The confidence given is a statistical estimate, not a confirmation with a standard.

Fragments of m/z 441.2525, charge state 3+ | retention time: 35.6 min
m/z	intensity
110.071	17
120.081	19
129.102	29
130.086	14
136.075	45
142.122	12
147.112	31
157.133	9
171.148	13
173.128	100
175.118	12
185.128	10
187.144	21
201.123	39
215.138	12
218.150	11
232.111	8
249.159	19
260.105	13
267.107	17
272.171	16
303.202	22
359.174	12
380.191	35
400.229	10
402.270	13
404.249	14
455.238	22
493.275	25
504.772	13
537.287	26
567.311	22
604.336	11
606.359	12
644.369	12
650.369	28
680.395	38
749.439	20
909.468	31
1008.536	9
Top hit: LTVVC(cam)VIHQPR
Match probability: 99%
Close rivals: none
Modifications: carbamidomethylation on C5
Formula: C58H100N18O15S
Calculated mass: 1320.7336 Da
Mass error: +1.5 ppm
Backbone bonds with an ion: 9 of 10
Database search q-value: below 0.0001
Protein match: ABC transporter G family member 28-like (LOC116307862, A0A6P8J271)
Measured neutral mass: 1320.736 Da
Order not shown by the fragments: L1-T2
Marked peaks: 110.071 (imm. H), 175.118 (y1), 187.144 (a2), 215.138 (b2), 272.171 (y2), 359.174 (int VVC(cam)), 400.229 (y3), 455.238 (y7^2), 504.772 (y8^2), 537.287 (y4), 650.369 (y5), 749.439 (y6), 909.468 (y7), 1008.536 (y8)
Probably mixed in: EHLLLANQVGVK, 3+, precursor 440.93. Ions: 147.112 (y1), 267.107 (b2), 303.202 (y3), 380.191 (b3), 402.270 (y4), 493.275 (b4), 606.359 (b5), 644.369 (y6)

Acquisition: Taxon: Actinia fragacea. Sample details: material: nematocysts; extract: SDT buffer protein extract, trypsin digest. The protease here was trypsin. The mass spectrometer was Q Exactive HF.